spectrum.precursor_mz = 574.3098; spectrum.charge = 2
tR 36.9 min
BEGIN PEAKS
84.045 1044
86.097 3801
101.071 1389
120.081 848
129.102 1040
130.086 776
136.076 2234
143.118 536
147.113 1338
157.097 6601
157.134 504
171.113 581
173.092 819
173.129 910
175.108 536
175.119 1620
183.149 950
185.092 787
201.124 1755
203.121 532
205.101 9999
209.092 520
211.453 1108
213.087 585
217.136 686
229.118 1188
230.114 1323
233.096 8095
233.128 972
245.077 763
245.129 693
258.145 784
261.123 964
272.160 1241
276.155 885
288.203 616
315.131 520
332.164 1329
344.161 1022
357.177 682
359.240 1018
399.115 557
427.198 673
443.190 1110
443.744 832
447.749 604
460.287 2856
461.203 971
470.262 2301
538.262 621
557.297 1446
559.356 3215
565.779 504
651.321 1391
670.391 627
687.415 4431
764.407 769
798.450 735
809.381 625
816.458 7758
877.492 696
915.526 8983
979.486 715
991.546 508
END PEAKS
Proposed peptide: TMVEQVTALR
Est. probability: 0.99
Mods: none | Formula: C48H86N14O16S | Calculated mass: 1146.6067 Da | Precursor mass error: -1.4 ppm | Intensity explained: 61% | Backbone bonds with an ion: 8 of 9 | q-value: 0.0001 | From protein: Uncharacterized AAA domain-containing protein ycf46 (slr0374, Q55589) | Protein positions: 470-479 | Protein's organism: Synechocystis sp.
Annotation: {"84.045": "imm. E-H2O", "86.097": "imm. L/I", "101.071": "imm. Q", "173.092": "internal TA", "173.129": "internal VT-CO", "175.119": "y1+", "201.124": "internal VT", "205.101": "a2+", "229.118": "internal VE", "233.096": "b2+", "272.160": "internal VTA", "288.203": "y2+", "332.164": "b3+", "357.177": "internal VEQ", "359.240": "y3+", "460.287": "y4+", "461.203": "b4+", "559.356": "y5+", "670.391": "y6-NH3+", "687.415": "y6+", "798.450": "y7-H2O+", "816.458": "y7+", "915.526": "y8+"}

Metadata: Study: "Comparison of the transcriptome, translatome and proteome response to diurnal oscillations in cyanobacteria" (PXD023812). Material from Synechocystis sp. PCC 6803 substr. GT-I was analysed. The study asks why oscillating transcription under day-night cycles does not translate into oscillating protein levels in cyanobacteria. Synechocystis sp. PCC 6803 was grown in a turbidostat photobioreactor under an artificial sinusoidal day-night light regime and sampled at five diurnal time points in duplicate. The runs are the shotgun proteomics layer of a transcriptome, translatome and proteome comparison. Sample conditions: strain: PCC 6803 substrain GT-I; material: cells; medium: BG-11; setting: turbidostat photobioreactor, artificial day-night light regime, 7% CO2. Cleaved with trypsin. The instrument was Q Exactive HF, and the fragmentation method was HCD.